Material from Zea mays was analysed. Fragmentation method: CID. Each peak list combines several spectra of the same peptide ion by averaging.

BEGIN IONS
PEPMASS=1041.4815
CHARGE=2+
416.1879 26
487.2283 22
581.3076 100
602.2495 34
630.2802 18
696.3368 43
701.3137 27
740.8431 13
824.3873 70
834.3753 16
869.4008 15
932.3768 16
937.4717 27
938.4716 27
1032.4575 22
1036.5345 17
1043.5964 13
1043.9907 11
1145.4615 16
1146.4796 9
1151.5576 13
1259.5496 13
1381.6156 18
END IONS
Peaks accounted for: y5 (581.3076); y6 +D (696.3368); y8 +GA (824.3873); y9 +L (937.4717); y10 +V (1036.5345); y11 +D (1151.5576); y13 +DD (1381.6156); y14++ +V (740.8431); y17++ +AAD (869.4008); b5 (416.1879); b6 +A (487.2283); b7 +D (602.2495); b8 +V (701.3137); b12 (1145.4615); p-H2O++ (1032.4575); y9 isotope (938.4716); b12 isotope (1146.4796)
Top candidate: AAMAAADVDDDVLGADPTAHR [very strong, 99%]
Modifications: none; Chemical formula: C85H136N26O33S; Calculated mass: 2080.9484 Da; Stretches of unproven order: A1-A4, G14-A15, P17-R21